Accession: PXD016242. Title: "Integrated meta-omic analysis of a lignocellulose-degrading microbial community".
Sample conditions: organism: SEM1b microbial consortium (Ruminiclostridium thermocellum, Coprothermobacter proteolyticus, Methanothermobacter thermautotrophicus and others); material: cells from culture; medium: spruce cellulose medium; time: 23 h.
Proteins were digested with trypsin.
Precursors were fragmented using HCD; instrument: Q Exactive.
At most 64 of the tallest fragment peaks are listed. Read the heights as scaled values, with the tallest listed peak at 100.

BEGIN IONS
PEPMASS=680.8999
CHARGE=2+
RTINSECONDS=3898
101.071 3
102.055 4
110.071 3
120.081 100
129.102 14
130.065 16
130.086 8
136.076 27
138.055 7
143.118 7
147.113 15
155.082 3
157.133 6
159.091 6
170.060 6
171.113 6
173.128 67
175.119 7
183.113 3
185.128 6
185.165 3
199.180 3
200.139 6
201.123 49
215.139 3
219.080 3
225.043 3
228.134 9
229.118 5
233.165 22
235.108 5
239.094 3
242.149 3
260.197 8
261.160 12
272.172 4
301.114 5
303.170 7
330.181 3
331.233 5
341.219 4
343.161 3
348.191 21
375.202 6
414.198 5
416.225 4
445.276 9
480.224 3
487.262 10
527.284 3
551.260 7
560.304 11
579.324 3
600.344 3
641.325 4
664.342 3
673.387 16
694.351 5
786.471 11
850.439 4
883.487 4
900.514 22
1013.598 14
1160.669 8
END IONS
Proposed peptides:
* SLFLNLLDNALK 0.99
Mods: none
Molecular formula: C63H105N15O18
Monoisotopic mass: 1359.7762 Da
Matched intensity: 73%
Species: Coprothermobacter proteolyticus
Precursor neutral mass: 1359.785 Da
Residues whose order the peaks leave open: S1-L2
Peak labels: 120.08 imm. F; 129.10 y1-H2O; 130.09 y1-NH3; 147.11 y1; 157.13 int. AL-CO; 173.13 a2; 183.11 b2-H2O; 185.13 int. AL; 200.14 int. LN-CO; 201.12 b2; 228.13 int. LN; 229.12 int. LD; 233.17 int. LF-CO; 260.20 y2; 261.16 int. LF; 301.11 int. DNA; 330.18 b3-H2O; 331.23 y3; 341.22 int. LNL; 343.16 int. LDN; 348.19 b3; 375.20 int. FLN; 414.20 int. LDNA; 445.28 y4; 560.30 y5; 673.39 y6; 786.47 y7; 883.49 y8-NH3; 900.51 y8; 1013.60 y9; 1160.67 y10